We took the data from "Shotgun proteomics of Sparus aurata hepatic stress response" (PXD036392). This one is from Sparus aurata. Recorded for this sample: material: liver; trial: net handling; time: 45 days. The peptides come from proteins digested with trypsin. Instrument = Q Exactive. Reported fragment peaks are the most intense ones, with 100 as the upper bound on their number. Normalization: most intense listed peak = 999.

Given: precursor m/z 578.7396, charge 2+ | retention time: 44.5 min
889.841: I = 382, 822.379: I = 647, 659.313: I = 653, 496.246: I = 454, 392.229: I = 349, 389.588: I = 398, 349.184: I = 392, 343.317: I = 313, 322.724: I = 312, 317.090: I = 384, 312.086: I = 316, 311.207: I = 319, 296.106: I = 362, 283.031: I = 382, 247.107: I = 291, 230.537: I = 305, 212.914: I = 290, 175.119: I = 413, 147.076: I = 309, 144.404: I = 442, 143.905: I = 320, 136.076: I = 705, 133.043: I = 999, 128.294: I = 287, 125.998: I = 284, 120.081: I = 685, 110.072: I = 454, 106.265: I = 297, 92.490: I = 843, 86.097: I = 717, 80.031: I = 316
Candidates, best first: {"SSC(cam)YYFSSR": 0.99}
Modifications: carbamidomethylation on C3
Formula: C50H69N13O17S
Precursor mass error: -0.7 ppm
Bonds covered: 5 of 8
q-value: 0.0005
Stretches of unproven order: S1-C3
Peak annotations: 120.081 -> immonium F; 133.043 -> immonium C(cam); 136.076 -> immonium Y; 147.076 -> a2; 175.119 -> y1; 317.090 -> b3-H2O; 349.184 -> y3; 496.246 -> y4; 659.313 -> y5; 822.379 -> y6